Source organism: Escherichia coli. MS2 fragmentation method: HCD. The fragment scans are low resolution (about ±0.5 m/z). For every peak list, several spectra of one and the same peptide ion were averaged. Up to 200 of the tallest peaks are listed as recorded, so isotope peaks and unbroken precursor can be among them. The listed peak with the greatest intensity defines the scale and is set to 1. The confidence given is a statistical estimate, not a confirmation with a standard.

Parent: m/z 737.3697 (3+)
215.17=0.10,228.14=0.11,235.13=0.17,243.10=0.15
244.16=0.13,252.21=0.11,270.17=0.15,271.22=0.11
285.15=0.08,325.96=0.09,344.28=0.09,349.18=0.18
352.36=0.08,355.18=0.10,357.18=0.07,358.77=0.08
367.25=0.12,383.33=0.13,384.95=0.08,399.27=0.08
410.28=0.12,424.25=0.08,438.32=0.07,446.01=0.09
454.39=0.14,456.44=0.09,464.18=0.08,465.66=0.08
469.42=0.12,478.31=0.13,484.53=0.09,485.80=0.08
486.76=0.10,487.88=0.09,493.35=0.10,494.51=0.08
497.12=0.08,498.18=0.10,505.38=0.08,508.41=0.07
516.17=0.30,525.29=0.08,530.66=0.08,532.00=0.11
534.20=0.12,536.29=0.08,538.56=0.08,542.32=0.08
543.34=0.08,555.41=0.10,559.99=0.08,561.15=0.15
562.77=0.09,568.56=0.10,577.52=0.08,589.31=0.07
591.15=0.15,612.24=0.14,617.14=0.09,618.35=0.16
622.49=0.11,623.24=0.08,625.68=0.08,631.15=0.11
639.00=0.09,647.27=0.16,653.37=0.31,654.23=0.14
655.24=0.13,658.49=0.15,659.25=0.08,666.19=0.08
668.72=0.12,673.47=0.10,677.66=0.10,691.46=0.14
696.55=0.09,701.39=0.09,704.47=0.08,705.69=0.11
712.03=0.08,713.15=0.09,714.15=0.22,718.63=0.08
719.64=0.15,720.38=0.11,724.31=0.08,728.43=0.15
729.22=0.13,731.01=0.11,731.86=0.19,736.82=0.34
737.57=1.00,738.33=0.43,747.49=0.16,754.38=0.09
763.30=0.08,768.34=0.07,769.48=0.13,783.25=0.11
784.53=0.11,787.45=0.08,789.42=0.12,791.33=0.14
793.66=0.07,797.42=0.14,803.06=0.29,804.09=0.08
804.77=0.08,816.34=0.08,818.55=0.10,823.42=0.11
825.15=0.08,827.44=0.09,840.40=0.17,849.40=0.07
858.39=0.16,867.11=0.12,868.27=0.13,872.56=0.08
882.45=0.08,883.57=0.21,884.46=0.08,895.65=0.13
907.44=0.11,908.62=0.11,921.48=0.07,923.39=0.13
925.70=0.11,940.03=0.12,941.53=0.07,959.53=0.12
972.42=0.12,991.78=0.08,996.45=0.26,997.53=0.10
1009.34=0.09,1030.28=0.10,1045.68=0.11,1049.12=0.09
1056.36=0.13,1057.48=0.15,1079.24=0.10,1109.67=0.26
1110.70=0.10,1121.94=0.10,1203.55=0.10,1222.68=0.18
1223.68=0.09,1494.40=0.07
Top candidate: M(+15.99)SNQEPATILLIDDHPMLR [99%]
PTMs: oxidation on M1; Formula: C94H156N26O31S2; Calculated mass: 2209.0871 Da; Bonds covered: 11 of 18; Taxon: Escherichia coli
Explained peaks:
653.37	y5
803.06	y14++
1109.67	y9
996.45	y8
883.57	y7
1222.68	y10
349.18	b3
235.13	b2
654.23	y5 13C
668.72	y11++
997.53	y8 13C
1110.70	y9 13C
555.41	y9++
1223.68	y10 13C
754.38	y13++
485.80	b9-H2O++
542.32	b10-H2O++
884.46	y7 13C
384.95	y6++
768.34	y6